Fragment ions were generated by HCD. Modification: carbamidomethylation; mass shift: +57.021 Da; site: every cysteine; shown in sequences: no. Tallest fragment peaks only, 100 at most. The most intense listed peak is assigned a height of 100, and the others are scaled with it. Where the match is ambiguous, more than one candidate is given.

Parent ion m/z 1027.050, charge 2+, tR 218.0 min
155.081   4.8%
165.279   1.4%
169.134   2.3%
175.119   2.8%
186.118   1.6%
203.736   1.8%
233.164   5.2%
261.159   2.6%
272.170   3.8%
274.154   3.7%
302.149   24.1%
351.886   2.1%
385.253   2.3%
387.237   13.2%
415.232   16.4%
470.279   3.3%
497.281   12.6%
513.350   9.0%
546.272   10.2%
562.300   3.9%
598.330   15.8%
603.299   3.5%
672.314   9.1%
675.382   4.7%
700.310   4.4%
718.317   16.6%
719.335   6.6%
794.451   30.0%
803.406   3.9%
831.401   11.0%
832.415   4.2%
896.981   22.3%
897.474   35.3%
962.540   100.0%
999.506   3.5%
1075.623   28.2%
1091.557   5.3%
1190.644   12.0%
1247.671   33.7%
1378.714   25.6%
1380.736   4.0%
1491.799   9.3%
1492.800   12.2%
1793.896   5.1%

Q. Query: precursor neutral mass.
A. 2052.085 Da, i.e. (m/z − 1.00728) × 2.

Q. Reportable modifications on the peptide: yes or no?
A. None.

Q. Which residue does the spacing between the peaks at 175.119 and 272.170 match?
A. The difference is 97.051, which corresponds to proline (P), residue mass 97.053.

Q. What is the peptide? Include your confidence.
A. FLPGFLMGDLPAPVTPQPR [99%]

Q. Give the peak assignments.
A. 155.081 internal PG | 175.119 y1 | 233.164 a2 | 261.159 b2 | 272.170 y2 | 302.149 internal PGF | 387.237 a4 | 415.232 b4 | 497.281 y4 | 546.272 internal PGFLM | 562.300 b5 | 598.330 y5 | 603.299 internal PGFLMG | 675.382 b6 | 794.451 y7 | 896.981 y17^2 | 962.540 y9 | 1075.623 y10 | 1091.557 b10 | 1190.644 y11 | 1247.671 y12 | 1378.714 y13 | 1491.799 y14 | 1492.800 y14+i

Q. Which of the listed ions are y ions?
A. y1, y2, y4, y5, y7, y9, y10, y11, y12, y13, y14 and y17.

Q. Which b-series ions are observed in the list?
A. b2, b4, b5, b6 and b10.